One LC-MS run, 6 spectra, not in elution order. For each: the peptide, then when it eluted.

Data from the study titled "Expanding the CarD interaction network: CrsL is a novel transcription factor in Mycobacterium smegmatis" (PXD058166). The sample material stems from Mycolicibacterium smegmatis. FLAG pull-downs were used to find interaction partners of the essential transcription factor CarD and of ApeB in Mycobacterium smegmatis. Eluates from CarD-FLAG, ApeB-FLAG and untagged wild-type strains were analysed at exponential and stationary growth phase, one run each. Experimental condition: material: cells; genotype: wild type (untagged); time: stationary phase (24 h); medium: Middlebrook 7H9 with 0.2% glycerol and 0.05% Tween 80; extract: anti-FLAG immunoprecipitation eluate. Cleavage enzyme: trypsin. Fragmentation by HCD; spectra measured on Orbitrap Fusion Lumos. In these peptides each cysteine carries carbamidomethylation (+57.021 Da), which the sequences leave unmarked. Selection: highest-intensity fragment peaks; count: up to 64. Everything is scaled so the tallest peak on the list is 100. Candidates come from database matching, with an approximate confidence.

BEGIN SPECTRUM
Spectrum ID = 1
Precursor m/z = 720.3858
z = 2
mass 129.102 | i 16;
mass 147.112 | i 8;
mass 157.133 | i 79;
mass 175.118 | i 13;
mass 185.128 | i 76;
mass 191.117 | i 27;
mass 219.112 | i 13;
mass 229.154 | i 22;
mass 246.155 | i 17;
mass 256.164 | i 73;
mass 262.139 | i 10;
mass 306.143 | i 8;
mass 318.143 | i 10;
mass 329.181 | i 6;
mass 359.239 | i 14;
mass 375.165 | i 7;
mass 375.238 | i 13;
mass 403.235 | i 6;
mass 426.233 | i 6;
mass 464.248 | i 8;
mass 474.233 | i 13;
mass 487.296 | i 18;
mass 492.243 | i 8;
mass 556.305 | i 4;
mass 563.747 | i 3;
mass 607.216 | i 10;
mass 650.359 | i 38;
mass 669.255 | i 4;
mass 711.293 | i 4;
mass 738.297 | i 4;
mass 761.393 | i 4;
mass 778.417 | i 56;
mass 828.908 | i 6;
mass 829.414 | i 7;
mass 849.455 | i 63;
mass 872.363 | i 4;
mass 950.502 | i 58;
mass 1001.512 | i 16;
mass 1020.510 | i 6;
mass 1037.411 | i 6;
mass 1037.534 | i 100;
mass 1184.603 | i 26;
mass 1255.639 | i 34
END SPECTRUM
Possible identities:
* AIAFSTAQYQLAR | high, 99%
Ions assigned: 157.13 (a(2)), 175.12 (y(1)), 185.13 (b(2)), 191.12 (internal AF-CO), 219.11 (internal AF), 246.16 (y(2)), 256.16 (b(3)), 306.14 (internal AFS), 359.24 (y(3)), 375.24 (a(4)), 403.24 (b(4)), 487.30 (y(4)), 650.36 (y(5)), 761.39 (y(6)-NH3), 778.42 (y(6)), 849.46 (y(7)), 950.50 (y(8)), 1020.51 (y(9)-NH3), 1037.53 (y(9)), 1184.60 (y(10)), 1255.64 (y(11))
RT (min): 41.2

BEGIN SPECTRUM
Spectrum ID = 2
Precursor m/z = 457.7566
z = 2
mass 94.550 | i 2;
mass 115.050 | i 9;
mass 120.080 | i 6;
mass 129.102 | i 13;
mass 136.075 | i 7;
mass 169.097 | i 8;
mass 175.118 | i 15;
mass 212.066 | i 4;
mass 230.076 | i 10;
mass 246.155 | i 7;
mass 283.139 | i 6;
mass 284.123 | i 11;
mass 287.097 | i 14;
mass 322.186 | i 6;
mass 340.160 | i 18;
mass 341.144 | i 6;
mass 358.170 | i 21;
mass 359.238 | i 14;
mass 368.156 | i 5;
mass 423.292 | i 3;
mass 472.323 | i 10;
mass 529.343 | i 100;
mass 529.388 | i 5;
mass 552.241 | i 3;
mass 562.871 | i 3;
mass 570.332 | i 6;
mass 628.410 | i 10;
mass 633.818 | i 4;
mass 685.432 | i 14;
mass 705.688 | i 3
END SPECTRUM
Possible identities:
* GGDGVGILAR | high, 99%
Ions assigned: 115.05 (b(2)), 175.12 (y(1)), 212.07 (b(3)-H2O), 230.08 (b(3)), 246.16 (y(2)), 287.10 (b(4)), 359.24 (y(3)), 368.16 (b(5)-H2O), 472.32 (y(4)), 529.34 (y(5)), 628.41 (y(6)), 685.43 (y(7))
RT (min): 27.5

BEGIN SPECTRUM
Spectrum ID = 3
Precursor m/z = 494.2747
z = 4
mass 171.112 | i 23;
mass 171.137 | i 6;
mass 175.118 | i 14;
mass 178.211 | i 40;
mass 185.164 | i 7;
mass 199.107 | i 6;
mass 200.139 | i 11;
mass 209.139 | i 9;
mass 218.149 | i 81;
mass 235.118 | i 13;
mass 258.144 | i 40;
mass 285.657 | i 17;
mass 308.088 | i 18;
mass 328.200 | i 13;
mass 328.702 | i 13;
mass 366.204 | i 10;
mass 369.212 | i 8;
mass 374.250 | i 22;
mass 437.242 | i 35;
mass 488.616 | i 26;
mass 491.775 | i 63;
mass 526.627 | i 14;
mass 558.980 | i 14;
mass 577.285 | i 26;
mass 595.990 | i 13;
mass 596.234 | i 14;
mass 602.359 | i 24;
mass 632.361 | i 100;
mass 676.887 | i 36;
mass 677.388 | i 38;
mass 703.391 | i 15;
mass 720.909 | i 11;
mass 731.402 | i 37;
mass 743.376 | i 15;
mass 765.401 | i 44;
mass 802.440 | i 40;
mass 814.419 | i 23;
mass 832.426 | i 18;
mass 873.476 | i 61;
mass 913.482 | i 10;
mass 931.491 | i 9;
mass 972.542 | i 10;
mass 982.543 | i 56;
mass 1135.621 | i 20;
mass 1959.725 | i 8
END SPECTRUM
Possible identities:
* GIEPHVIGGAAVAAELDAKR | high, 99%
Ions assigned: 171.11 (b(2)), 175.12 (y(1)), 366.20 (y(6)++), 374.25 (y(3)), 437.24 (y(8)++), 526.63 (y(16)+++), 558.98 (y(17)+++), 602.36 (y(5)), 720.91 (y(15)++), 731.40 (y(6)), 802.44 (y(7)), 873.48 (y(8)), 913.48 (b(10)-H2O), 931.49 (b(10)), 972.54 (y(9))
RT (min): 35.5

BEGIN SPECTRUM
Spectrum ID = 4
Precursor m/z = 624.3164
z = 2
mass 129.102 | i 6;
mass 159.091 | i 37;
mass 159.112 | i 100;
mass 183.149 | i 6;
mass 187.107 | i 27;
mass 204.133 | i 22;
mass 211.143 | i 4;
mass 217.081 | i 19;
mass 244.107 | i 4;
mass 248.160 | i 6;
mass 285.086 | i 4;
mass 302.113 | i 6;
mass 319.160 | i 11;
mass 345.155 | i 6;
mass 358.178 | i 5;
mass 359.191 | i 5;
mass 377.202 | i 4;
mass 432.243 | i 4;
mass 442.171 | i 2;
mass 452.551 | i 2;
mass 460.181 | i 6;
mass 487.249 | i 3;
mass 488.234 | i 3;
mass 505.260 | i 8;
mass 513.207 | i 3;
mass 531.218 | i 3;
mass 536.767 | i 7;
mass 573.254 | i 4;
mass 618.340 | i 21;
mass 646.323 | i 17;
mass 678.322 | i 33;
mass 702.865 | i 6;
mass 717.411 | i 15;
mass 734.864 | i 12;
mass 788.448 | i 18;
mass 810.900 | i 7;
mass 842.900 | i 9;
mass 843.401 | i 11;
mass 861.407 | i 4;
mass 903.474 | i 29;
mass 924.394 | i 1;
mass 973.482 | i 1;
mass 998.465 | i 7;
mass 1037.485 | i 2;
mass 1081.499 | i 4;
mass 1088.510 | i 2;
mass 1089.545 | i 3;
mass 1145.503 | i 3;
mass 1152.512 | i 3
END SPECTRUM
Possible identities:
* TGWDAVLQETK | high, 99%
Ions assigned: 129.10 (y(1)-H2O), 159.09 (Imm-W), 248.16 (y(2)), 345.16 (b(3)), 359.19 (y(3)-H2O), 377.20 (y(3)), 442.17 (b(4)-H2O), 460.18 (b(4)), 487.25 (y(4)-H2O), 488.23 (y(4)-NH3), 505.26 (y(4)), 513.21 (b(5)-H2O), 531.22 (b(5)), 536.77 (y(9)-NH3++), 618.34 (y(5)), 717.41 (y(6)), 788.45 (y(7)), 903.47 (y(8)), 1089.55 (y(9))
RT (min): 42.7

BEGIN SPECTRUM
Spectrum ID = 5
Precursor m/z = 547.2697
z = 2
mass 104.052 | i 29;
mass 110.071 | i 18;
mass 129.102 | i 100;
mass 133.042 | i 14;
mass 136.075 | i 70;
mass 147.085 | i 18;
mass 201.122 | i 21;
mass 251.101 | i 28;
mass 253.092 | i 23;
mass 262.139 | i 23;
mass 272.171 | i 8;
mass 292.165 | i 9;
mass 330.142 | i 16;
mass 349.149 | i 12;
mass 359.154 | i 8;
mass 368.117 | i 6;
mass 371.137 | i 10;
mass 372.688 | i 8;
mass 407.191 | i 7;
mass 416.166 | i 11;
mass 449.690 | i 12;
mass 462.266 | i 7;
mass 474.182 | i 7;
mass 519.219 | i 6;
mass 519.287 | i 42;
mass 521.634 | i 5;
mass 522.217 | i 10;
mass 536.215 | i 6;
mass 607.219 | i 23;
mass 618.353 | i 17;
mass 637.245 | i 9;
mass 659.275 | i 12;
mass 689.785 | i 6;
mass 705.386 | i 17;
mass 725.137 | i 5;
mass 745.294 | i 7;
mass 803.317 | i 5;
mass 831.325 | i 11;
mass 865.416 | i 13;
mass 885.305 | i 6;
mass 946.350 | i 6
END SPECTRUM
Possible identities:
* EVCSVGSSLR | high, 99%
Ions assigned: 133.04 (Imm-C(cam)), 201.12 (a(2)), 371.14 (b(3)-H2O), 462.27 (y(4)), 519.29 (y(5)), 618.35 (y(6)), 705.39 (y(7)), 865.42 (y(8))
RT (min): 19.5

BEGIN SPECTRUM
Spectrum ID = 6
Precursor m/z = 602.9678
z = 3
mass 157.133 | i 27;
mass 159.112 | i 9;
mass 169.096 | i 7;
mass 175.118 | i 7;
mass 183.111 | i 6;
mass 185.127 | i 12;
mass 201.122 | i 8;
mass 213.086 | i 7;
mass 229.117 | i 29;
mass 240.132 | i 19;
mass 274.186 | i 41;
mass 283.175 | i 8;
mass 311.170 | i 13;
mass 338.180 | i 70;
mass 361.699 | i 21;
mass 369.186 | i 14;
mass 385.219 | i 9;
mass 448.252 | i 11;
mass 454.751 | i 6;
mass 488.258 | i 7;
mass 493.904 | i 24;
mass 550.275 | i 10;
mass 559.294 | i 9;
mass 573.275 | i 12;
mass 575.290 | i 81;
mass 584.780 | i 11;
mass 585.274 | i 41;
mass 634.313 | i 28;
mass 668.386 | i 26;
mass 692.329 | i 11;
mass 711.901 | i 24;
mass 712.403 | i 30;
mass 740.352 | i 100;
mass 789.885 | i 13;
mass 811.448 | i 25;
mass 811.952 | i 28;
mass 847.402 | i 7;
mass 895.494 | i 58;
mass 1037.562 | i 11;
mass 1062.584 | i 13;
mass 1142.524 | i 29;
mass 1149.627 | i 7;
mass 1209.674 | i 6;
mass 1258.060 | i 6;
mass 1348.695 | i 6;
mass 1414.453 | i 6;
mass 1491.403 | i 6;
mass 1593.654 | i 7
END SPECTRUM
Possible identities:
* LDVPDVETTDIRDYR | high, 99%
Ions assigned: 175.12 (y(1)), 201.12 (a(2)), 229.12 (b(2)), 338.18 (y(2)), 361.70 (y(5)++), 385.22 (internal DIR), 493.90 (y(12)+++), 584.78 (y(9)++), 634.31 (y(10)++), 740.35 (y(12)++), 789.89 (y(13)++), 847.40 (y(14)++)
RT (min): 40.8